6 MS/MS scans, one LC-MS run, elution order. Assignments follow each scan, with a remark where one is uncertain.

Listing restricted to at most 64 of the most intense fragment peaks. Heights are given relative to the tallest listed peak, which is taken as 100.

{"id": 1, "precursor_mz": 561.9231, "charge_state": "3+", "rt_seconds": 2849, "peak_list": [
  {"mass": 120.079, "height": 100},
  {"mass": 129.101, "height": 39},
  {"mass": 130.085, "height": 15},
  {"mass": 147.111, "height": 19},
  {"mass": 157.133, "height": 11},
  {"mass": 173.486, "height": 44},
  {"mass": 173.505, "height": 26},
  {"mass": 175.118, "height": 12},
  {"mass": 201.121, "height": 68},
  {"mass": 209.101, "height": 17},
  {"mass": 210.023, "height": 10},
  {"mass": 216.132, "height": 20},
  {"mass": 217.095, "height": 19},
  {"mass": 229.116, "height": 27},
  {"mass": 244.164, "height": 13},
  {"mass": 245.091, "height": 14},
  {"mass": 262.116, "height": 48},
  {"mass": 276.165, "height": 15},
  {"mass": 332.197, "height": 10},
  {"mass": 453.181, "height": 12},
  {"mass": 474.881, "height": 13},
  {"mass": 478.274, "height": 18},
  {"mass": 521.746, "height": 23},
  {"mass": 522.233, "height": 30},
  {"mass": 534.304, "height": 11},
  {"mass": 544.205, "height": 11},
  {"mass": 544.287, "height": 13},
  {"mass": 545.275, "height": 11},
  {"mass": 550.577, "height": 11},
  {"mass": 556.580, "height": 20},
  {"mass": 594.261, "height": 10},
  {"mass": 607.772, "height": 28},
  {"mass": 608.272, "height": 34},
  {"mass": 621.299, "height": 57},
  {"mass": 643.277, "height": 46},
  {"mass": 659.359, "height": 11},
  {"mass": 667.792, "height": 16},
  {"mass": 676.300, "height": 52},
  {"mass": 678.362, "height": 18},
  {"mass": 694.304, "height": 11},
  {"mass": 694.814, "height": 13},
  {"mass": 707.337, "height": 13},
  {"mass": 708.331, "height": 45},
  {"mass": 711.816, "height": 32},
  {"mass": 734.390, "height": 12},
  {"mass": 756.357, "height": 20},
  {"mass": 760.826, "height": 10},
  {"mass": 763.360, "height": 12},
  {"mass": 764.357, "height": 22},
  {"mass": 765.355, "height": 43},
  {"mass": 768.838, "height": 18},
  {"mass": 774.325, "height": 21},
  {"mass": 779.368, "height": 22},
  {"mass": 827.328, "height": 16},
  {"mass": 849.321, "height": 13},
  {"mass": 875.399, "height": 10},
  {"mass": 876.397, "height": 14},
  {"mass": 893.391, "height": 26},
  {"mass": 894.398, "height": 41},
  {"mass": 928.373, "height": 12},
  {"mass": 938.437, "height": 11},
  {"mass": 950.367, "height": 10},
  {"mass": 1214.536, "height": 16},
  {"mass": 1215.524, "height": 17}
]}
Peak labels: 120.079 (immonium F), 129.101 (y1-H2O), 130.085 (y1-NH3), 147.111 (y1), 245.091 (b2-NH3), 262.116 (b2), 453.181 (b4-NH3), 474.881 (y13+++), 522.233 (y4), 607.772 (y11++), 608.272 (y11++ iso1), 621.299 (y5), 667.792 (y12-NH3++), 676.300 (y12++), 711.816 (y13++), 734.390 (y6), 768.838 (y14++), 849.321 (b8), 950.367 (b9), 1214.536 (y11)
Top hit: FNAHGDANTIVC[Carbamidomethyl]NTK with a sodium ion in place of a proton (+21.982 Da) (unlocalised)
Probability: 0.90
Protein: Galectin-1 (Lgals1, P16045)

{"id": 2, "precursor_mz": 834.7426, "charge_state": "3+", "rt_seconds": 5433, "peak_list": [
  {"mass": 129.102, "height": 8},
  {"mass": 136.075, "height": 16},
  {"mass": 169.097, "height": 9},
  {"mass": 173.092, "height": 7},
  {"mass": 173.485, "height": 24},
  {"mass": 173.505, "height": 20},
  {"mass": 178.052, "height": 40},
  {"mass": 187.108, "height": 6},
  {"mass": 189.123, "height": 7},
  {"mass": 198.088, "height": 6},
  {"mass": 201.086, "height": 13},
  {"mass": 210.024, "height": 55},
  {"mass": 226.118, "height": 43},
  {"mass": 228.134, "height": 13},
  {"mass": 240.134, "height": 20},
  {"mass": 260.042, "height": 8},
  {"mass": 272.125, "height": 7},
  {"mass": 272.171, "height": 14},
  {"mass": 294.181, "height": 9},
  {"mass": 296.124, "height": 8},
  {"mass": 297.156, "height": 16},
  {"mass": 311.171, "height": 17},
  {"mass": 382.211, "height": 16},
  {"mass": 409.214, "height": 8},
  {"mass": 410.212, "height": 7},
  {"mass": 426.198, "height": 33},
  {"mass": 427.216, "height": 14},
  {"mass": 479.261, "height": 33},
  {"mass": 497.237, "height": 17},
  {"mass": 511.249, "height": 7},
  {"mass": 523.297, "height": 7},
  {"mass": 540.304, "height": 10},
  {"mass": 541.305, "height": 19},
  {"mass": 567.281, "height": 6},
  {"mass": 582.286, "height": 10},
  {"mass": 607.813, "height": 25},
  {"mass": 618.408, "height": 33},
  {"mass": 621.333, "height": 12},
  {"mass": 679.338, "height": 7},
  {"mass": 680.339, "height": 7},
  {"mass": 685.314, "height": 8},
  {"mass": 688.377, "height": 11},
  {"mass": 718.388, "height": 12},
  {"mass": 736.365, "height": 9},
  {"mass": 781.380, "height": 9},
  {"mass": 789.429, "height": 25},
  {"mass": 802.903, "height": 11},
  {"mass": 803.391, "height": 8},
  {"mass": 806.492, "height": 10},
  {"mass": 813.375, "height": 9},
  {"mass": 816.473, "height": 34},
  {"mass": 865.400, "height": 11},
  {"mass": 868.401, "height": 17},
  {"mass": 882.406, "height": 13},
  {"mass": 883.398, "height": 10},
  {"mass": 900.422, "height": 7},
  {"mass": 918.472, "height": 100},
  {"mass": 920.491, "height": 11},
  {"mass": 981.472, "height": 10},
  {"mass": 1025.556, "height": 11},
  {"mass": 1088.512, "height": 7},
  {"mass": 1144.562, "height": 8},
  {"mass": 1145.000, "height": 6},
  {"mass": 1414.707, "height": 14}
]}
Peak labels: 169.097 (b2), 189.123 (y2), 240.134 (b3), 272.125 (AAE internal), 297.156 (PQA internal), 311.171 (APAA internal), 382.211 (PAAAA internal), 426.198 (AEPQ internal), 479.261 (b6), 497.237 (PQAEA internal), 718.388 (b9), 789.429 (b10), 918.472 (b11), 1088.512 (y12), 1414.707 (b16)
Top hit: APAPAAPAAAEPQAEAPAAAASSEQSVA
Probability: 0.90
PTMs: none
Bond coverage: 8 of 27
Protein: Brain acid soluble protein 1 (Basp1, Q91XV3)
Termini: one end was not made by the enzyme
Residues whose order the peaks leave open: A1-P2, P4-A6, P7-A9, P12-A16, P17-S26, V27-A28

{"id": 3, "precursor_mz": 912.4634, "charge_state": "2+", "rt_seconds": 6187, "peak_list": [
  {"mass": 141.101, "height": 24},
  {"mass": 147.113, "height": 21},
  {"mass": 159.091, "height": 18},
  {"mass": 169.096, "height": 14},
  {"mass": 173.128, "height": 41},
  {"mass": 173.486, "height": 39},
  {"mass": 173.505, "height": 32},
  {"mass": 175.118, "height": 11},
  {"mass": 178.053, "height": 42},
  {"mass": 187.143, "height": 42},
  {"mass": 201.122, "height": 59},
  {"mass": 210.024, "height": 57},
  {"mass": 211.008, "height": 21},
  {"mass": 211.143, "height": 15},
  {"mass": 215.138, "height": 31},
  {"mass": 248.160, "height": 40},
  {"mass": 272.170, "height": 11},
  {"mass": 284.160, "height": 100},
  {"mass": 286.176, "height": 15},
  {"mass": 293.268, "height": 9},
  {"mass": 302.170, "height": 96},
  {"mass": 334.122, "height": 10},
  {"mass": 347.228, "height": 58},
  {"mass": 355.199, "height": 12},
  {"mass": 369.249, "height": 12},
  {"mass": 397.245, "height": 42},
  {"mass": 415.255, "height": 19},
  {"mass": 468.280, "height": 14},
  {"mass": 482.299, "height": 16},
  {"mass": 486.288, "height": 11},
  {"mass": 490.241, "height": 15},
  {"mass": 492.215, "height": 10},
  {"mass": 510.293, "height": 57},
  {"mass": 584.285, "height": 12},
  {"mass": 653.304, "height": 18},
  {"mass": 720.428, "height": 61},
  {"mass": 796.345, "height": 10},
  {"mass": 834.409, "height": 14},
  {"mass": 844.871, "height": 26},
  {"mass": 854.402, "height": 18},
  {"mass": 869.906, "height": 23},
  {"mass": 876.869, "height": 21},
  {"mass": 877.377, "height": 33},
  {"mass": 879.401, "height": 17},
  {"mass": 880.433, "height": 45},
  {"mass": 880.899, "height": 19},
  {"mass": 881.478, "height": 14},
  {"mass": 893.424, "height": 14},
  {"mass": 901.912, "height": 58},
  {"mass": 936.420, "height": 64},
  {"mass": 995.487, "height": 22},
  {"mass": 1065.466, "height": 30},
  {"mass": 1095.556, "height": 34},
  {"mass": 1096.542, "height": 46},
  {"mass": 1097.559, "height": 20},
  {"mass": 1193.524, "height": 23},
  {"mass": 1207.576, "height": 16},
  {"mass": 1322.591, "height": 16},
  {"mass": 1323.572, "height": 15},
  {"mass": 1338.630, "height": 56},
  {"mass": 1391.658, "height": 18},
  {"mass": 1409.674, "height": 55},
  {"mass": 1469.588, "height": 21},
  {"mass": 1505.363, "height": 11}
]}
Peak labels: 147.113 (y1), 173.128 (a2), 187.143 (IT-CO internal), 201.122 (b2), 211.143 (PL internal), 215.138 (IT internal), 248.160 (y2), 284.160 (b3-H2O), 286.176 (TIA internal), 302.170 (b3), 347.228 (y3), 397.245 (b4-H2O), 415.255 (b4), 468.280 (b5-H2O), 486.288 (b5), 510.293 (y4), 720.428 (y6), 995.487 (y8), 1096.542 (y9), 1207.576 (y10-NH3), 1338.630 (y11), 1391.658 (y12-H2O), 1409.674 (y12)
Top hit: SITIANQTN[Deamidated]C[Carbamidomethyl]PLYVTK
Probability: 0.98
PTMs: deamidation on N9 and carbamidomethylation on C10
Bond coverage: 11 of 15
Protein: Dihydropyrimidinase-related protein 2 (Dpysl2, O08553)
Residues whose order the peaks leave open: S1-I2, N6-Q7, N9-C10, P11-L12

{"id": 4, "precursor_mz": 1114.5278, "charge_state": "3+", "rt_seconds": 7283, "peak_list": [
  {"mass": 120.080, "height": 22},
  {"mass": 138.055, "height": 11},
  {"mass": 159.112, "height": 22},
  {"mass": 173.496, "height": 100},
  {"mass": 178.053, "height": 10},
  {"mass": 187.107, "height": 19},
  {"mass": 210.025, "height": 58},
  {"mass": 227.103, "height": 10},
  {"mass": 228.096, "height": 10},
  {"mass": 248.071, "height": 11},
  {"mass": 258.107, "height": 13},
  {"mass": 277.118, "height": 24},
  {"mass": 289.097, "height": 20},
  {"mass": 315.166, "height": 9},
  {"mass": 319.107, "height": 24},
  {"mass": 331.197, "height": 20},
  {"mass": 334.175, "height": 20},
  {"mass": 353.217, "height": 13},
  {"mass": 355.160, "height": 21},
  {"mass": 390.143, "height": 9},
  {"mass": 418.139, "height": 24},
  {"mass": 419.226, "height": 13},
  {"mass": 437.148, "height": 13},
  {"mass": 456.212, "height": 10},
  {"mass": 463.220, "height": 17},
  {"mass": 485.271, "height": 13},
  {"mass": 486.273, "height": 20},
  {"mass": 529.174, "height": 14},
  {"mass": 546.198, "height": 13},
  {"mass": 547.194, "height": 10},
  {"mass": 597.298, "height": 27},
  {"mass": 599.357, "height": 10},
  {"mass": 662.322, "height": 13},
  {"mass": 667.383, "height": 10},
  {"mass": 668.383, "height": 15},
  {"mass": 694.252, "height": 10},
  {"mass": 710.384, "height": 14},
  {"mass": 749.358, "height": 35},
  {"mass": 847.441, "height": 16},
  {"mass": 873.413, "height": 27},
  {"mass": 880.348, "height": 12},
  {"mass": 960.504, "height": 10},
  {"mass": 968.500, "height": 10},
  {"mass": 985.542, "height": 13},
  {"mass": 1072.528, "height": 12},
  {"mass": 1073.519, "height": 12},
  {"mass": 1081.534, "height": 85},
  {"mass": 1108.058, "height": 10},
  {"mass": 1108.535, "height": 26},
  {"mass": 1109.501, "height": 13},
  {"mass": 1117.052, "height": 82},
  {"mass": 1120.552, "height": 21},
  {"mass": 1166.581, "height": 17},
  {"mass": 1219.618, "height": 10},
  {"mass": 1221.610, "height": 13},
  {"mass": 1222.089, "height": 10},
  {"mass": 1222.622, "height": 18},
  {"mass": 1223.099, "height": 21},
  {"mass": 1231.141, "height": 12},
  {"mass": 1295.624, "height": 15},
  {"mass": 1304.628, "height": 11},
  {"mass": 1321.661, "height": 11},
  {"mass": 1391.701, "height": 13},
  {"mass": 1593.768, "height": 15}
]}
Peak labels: 120.080 (immonium F), 159.112 (a2), 187.107 (b2), 227.103 (PE internal), 258.107 (QE internal), 277.118 (FE internal), 289.097 (C[Carbamidomethyl]Q internal), 331.197 (y3), 334.175 (b3), 355.160 (PEQ internal), 418.139 (EC[Carbamidomethyl]Q internal), 437.148 (FEC[Carbamidomethyl] internal), 456.212 (PEQT internal), 463.220 (b4), 546.198 (C[Carbamidomethyl]QEQ internal), 597.298 (y5), 710.384 (y6), 847.441 (y7), 880.348 (b7), 1072.528 (y19-H2O++), 1081.534 (y19++), 1108.058 (y20-H2O++), 1108.535 (y20-NH3++), 1117.052 (y20++), 1120.552 (y9), 1166.581 (y21++), 1219.618 (y10), 1221.610 (y22-H2O++), 1222.089 (y22-NH3++), 1391.701 (y12), 1593.768 (y14)
Top hit: SVFEC[Carbamidomethyl]QEQVAPEQTLSDATVC[Carbamidomethyl]LHIHESPK selected as M+2
Probability: 0.98
PTMs: carbamidomethylation on C5 and carbamidomethylation on C21
Bond coverage: 15 of 28
Protein: Integrin alpha-X (Itgax, Q9QXH4)
Residues whose order the peaks leave open: S1-V2, C5-E7, P11-L15, S16-D17, A18-T19, C21-L22, H25-E26, S27-K29

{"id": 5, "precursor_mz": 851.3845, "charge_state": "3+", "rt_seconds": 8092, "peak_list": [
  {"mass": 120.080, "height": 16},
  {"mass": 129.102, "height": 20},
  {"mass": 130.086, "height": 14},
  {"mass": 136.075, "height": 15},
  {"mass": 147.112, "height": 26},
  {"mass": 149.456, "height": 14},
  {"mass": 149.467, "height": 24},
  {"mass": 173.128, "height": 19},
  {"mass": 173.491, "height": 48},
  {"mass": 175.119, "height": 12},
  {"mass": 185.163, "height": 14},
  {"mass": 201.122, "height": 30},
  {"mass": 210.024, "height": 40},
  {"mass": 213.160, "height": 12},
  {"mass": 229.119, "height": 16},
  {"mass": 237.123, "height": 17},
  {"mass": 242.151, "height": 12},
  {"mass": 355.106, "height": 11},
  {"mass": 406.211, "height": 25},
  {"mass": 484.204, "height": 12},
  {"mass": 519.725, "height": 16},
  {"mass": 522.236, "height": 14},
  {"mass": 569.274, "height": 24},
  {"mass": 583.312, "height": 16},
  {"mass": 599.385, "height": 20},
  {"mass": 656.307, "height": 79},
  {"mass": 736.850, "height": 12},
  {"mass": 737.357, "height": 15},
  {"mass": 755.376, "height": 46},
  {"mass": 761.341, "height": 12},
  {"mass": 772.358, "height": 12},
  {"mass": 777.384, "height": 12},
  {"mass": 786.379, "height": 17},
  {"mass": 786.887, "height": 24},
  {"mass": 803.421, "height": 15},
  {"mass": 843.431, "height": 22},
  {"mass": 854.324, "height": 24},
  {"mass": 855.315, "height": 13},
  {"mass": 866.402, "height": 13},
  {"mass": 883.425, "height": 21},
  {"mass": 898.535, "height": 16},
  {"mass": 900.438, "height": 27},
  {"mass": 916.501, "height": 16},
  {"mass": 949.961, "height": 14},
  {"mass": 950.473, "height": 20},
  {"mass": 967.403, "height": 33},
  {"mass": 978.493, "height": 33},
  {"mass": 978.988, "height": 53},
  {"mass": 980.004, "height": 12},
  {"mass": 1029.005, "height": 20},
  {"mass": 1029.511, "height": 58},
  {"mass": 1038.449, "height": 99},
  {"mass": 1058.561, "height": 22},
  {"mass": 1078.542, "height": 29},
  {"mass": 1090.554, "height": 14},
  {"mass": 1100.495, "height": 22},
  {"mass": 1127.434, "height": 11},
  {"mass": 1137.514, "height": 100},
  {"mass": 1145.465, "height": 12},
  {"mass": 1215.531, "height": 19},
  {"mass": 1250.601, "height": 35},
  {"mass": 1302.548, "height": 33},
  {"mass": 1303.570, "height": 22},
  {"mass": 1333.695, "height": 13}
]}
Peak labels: 120.080 (immonium F), 129.102 (y1-H2O), 130.086 (y1-NH3), 136.075 (immonium Y), 147.112 (y1), 173.128 (IS-CO internal), 185.163 (VI-CO internal), 201.122 (IS internal), 213.160 (VI internal), 355.106 (b4), 406.211 (y3), 484.204 (b9++), 519.725 (b10++), 522.236 (y8++), 569.274 (y4), 656.307 (y5), 737.357 (y6-H2O), 755.376 (y6), 854.324 (b8), 866.402 (y7-NH3), 883.425 (y7), 967.403 (b9), 1038.449 (b10), 1100.495 (y9), 1137.514 (b11), 1145.465 (b21-NH3++), 1250.601 (b12), 1302.548 (y11)
Top hit: C[Pyro-carbamidomethyl]PGGFSQHLAVISDGC[Carbamidomethyl]QVSYC[Carbamidomethyl]VK
Probability: 0.70

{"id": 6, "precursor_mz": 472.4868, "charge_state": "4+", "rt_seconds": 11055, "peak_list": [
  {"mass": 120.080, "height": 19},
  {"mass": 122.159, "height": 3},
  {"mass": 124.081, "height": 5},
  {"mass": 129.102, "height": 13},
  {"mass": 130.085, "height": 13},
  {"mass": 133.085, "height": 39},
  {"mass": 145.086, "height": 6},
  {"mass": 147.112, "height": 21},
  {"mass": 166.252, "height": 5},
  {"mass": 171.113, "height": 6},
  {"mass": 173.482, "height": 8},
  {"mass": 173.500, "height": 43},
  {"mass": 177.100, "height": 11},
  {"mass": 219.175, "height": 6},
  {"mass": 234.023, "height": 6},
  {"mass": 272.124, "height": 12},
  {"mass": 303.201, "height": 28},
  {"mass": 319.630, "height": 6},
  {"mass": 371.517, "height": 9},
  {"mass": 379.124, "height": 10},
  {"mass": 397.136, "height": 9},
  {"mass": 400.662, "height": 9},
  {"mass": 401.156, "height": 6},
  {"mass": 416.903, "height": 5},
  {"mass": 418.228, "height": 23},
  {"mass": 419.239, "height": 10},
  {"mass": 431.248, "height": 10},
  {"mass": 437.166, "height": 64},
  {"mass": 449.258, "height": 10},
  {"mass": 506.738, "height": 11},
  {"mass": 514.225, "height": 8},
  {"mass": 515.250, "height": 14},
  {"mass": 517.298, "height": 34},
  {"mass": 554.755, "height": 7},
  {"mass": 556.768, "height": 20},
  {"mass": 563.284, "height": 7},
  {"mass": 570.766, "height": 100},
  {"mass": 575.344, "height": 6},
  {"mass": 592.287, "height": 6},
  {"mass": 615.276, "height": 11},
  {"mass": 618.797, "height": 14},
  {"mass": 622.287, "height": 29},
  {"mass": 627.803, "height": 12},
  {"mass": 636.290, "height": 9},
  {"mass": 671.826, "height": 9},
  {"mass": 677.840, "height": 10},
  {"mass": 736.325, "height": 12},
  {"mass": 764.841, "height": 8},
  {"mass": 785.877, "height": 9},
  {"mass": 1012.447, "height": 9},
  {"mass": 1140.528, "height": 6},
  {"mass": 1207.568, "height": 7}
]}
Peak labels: -
Top hit: unassigned

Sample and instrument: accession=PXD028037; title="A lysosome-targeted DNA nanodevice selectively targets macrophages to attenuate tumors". The sample was sourced from Mus musculus. Peptides were generated by digestion with trypsin. Fragmentation by HCD; spectra measured on Orbitrap Fusion Lumos.